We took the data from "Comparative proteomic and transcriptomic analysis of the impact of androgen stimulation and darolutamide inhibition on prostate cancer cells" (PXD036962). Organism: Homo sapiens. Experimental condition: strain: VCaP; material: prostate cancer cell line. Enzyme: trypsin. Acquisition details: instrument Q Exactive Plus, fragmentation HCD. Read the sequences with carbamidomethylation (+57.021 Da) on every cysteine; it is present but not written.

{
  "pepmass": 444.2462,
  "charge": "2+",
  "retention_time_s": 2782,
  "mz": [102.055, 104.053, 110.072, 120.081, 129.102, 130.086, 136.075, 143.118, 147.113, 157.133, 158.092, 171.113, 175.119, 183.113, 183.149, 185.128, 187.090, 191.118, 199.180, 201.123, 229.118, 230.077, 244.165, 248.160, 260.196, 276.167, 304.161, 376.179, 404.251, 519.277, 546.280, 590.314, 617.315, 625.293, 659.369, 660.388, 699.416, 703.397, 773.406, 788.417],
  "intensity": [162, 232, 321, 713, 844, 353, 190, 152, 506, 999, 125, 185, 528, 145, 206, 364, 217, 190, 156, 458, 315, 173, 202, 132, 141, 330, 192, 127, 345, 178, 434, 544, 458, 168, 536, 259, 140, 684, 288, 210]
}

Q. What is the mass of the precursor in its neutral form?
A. 886.478 Da, from (m/z − 1.00728) × 2.

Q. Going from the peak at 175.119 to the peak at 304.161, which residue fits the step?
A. Difference 129.042, in line with glutamate (E) (residue mass 129.043).

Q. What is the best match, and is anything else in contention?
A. VELLEER (95%)

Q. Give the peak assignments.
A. y1 +R (175.119) | y2 +E (304.161) | y5 +LLE (659.369) | y6 +E (788.417) | b2 +VE (229.118) | y1-NH3 (158.092) | a2 (201.123) | immonium E (102.055)
Probably mixed in: ALIADSGLK [z=2] - y1 (147.113) | b2 (185.128) | y2 (260.196) | y4 (404.251) | y5 (519.277) | y6 (590.314) | y7 (703.397)